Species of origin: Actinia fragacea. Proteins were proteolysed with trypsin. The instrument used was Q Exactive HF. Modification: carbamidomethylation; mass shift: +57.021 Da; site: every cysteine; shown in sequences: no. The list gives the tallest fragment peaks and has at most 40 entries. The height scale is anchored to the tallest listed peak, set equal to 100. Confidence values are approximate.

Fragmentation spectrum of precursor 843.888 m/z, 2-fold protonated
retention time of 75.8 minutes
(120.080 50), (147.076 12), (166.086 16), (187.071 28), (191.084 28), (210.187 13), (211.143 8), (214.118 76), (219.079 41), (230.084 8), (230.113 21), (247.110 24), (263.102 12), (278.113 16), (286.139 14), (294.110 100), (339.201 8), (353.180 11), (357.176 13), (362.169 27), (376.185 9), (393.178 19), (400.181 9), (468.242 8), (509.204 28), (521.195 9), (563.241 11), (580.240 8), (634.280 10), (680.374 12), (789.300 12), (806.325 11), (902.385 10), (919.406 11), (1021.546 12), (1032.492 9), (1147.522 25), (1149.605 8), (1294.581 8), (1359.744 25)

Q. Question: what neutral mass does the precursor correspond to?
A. By the relation M = (m/z − 1.00728) × 2, M is 1685.761 Da.

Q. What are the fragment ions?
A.
- 294.11: y3
- 214.12: int. VN
- 120.08: imm. F
- 219.08: int. M[Oxidation]A
- 191.08: int. M[Oxidation]A-CO
- 509.20: int. DFVM[Oxidation]
- 187.07: b2
- 362.17: int. DFV
- 1147.52: b10
- 247.11: int. VM[Oxidation]
- 230.11: y3-CH4SO
- 393.18: y4
- 278.11: int. NY
- 286.14: b3
- 357.18: int. NEL
- 789.30: b7-NH3
- 263.10: int. DF
- 147.08: y2
- 563.24: b5
- 806.33: b7
- 919.41: b8
- 902.39: b8-NH3
- 1032.49: b9
- 376.19: int. IDF
- 400.18: b4
- 521.20: int. NYNE
- 1294.58: b11

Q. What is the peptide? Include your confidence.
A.
1. GEVNYNELIDFVM[Oxidation]AG - 0.99

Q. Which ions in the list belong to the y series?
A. y2, y3 and y4.